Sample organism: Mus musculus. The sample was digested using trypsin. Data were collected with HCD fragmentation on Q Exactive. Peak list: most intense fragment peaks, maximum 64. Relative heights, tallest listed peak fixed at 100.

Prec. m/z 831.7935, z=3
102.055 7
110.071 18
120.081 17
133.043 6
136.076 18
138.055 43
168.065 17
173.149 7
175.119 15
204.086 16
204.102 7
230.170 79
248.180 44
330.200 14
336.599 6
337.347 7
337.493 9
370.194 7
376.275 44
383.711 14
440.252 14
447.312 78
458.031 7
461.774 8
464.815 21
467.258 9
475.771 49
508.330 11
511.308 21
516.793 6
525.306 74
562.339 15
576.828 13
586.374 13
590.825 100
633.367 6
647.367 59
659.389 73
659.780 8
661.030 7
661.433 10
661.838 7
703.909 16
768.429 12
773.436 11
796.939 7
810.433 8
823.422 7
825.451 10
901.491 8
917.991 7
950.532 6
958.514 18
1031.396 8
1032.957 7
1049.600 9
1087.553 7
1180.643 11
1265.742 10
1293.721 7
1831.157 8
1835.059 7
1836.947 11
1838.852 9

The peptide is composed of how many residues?
Residue count: 19.

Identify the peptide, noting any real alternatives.
1. [+229.1629]-NRHEIAVMLLEGGANPDAK[+229.1629] (0.99)

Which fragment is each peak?
376.275 is y1 +K[+229.1629] | 447.312 is y2 +A | 562.339 is y3 +D | 659.389 is y4 +P | 330.200 is y4++ | 773.436 is y5 +N | 901.491 is y7 +GA | 958.514 is y8 +G | 1087.553 is y9 +E | 383.711 is b4++ | 440.252 is b5++ +I | 950.532 is b6 +A | 475.771 is b6++ | 1049.600 is b7 +V | 525.306 is b7++ | 1180.643 is b8 +M | 590.825 is b8++ | 1293.721 is b9 +L | 647.367 is b9++ | 703.909 is b10++ +L | 768.429 is b11++ +E | 796.939 is b12++ +G | 825.451 is b13++ +G | 917.991 is b15++ +AN | 467.258 is b6-NH3++ | 516.793 is b7-NH3++ | 102.055 is immonium E | 110.071 is immonium H | 230.170 is intact tag